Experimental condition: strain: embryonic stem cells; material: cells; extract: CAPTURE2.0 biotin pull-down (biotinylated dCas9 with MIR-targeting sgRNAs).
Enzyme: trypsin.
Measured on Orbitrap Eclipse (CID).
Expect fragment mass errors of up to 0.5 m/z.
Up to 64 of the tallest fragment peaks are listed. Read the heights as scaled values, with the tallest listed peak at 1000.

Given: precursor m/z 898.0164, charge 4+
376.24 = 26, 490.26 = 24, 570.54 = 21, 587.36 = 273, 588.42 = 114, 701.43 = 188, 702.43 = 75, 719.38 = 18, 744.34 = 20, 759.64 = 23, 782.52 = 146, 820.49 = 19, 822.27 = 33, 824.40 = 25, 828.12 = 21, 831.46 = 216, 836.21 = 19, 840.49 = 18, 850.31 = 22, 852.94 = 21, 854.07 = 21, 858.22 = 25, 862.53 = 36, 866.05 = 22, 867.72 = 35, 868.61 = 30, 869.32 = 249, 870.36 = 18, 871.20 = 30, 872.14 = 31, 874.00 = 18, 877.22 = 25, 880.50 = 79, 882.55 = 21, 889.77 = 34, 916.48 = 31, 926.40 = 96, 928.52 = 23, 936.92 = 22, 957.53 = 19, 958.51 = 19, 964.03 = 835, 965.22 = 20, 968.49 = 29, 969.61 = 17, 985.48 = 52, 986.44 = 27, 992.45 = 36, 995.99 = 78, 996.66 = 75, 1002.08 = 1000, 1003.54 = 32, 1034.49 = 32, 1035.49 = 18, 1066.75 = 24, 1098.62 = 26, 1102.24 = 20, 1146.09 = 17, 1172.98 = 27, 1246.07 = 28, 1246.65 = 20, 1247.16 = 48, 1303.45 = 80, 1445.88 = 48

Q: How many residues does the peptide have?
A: Number of residues: 24.

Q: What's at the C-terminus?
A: Residue: lysine (K).

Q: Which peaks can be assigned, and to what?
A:
376.24 y1
490.26 y2
587.36 y3 or b1
701.43 y4
702.43 y4 M+1
782.52 b15^3
831.46 b16^3
869.32 b17^3
928.52 y6
964.03 b20^3
968.49 y7-NH3
969.61 y7-NH3 M+1
1098.62 y8

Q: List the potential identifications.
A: [+229.1629]-K[+229.1629]QK[+229.1629]VEGSEPTTPFNLFIGNLNPNK[+229.1629]
ID confidence: almost certain
Runners-up: none in contention

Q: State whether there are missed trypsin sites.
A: No cut occurred after K1 and K3, so the count is 2.

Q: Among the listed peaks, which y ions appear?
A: y1, y2, y4, y6 and y8.

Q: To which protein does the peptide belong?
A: Nucleolin (Ncl, P09405), residues 297 to 320.

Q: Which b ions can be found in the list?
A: b15, b16, b17 and b20.